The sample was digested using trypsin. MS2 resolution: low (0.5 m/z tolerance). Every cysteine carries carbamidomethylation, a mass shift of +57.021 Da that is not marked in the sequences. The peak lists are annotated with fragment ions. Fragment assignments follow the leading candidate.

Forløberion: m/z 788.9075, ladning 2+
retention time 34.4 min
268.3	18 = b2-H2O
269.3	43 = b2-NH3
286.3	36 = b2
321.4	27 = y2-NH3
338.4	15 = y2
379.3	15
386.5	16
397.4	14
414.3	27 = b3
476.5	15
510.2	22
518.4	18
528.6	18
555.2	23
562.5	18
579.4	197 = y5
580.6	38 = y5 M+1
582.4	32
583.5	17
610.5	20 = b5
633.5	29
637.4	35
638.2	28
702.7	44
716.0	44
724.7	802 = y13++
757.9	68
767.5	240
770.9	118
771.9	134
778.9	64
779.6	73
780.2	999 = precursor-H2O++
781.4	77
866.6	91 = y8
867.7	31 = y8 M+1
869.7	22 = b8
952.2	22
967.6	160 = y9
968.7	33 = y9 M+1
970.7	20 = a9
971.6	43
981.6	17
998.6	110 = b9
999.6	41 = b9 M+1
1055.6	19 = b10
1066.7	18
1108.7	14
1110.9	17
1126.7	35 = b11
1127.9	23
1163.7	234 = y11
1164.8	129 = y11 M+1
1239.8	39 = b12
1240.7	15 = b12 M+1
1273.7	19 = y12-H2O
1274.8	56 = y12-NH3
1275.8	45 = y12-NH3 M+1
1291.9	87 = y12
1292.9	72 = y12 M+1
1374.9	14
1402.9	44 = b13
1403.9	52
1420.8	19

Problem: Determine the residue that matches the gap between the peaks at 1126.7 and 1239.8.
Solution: A residue mass of 113.1, that of leucine or isoleucine (L/I), matches the observed gap of 113.1.

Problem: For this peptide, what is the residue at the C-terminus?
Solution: That is arginine (R).

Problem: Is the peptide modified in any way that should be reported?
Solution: None.

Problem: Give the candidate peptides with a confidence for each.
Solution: ERQPVTGTEGALYR
Confidence: 0.99
Lower-ranked matches: -